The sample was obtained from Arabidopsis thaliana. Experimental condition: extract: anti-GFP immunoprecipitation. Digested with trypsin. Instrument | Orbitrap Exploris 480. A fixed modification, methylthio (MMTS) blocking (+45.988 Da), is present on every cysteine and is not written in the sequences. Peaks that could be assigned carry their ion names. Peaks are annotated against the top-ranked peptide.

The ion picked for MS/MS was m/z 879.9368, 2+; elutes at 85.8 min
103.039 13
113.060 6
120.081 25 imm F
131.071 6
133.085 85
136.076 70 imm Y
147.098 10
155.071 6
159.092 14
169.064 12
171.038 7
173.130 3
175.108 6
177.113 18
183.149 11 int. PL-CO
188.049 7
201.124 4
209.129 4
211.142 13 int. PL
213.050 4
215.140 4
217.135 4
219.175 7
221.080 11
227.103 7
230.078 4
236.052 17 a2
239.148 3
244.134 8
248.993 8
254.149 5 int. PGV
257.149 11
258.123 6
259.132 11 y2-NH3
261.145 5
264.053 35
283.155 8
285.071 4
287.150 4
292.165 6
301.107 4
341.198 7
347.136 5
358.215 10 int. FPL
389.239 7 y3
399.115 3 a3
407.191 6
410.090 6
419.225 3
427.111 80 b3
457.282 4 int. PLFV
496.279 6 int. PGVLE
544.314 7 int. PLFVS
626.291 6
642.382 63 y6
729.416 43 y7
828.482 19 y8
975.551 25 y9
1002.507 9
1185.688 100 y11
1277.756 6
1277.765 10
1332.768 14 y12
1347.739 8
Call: NCYFPLFVSPGVLEK
Certainty: 99%
Other contenders: none in contention
Modifications: only the fixed ones | Chemical formula: C83H123N17O21S2 | Monoisotopic mass: 1757.8521 Da | Bonds covered: 7 of 14 | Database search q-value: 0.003 | Order taken from the database: N1-Y3, P5-L6, P10-V12, L13-K15